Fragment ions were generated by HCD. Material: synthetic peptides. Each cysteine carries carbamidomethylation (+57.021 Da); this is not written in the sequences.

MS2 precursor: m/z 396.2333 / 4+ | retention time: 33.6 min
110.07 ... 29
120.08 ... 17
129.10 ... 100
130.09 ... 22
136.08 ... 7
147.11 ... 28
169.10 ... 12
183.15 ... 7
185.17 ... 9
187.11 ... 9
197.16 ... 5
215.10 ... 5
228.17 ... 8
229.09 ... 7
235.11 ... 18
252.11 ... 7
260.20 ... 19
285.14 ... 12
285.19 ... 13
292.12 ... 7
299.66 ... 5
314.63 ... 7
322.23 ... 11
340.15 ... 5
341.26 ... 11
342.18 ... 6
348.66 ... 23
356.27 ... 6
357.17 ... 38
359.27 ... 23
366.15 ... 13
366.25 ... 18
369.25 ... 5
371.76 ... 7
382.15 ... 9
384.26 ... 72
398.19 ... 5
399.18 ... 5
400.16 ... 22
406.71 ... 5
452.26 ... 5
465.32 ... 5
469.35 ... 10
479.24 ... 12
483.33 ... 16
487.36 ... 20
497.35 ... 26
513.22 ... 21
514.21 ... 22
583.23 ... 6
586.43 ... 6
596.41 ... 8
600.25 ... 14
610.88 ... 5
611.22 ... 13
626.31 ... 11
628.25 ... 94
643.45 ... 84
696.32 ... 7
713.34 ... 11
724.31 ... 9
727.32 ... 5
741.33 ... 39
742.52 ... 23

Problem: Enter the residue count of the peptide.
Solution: It contains 14 residues.

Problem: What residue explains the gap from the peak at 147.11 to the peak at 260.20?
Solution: Observed difference: 113.09. Matching residue: leucine or isoleucine (L/I). Residue mass: 113.08.

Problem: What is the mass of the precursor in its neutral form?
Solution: A neutral mass of 1580.904 Da follows from (m/z − 1.00728) × 4.

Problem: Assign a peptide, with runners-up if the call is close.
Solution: VDFHNNLVGVKVIK
Est. probability: 99%

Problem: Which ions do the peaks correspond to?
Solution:
| m/z | ion |
|---|---|
| 110.07 | immonium H |
| 120.08 | immonium F |
| 129.10 | y1-H2O |
| 130.09 | y1-NH3 |
| 147.11 | y1 |
| 187.11 | a2 |
| 215.10 | b2 |
| 260.20 | y2 |
| 285.19 | internal GVK |
| 322.23 | y6^2 |
| 341.26 | y3-H2O |
| 342.18 | internal NNL |
| 359.27 | y3 |
| 366.15 | internal HNN |
| 369.25 | internal LVGV |
| 371.76 | y7^2 |
| 384.26 | internal VGVK |
| 399.18 | internal FHN |
| 400.16 | internal DFH |
| 469.35 | y4-H2O |
| 479.24 | internal HNNL |
| 487.36 | y4 |
| 513.22 | internal FHNN |
| 514.21 | internal DFHN |
| 586.43 | y5 |
| 610.88 | y11^2 |
| 643.45 | y6 |
| 727.32 | b6 |
| 742.52 | y7 |

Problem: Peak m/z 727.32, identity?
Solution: m/z 727.32, ion b6, the first 6 residues (VDFHNN), charge 1+.

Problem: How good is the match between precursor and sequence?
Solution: Calc. m/z 396.2332, error +0.1 ppm.

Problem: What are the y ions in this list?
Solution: y1, y2, y3, y4, y5, y6, y7 and y11.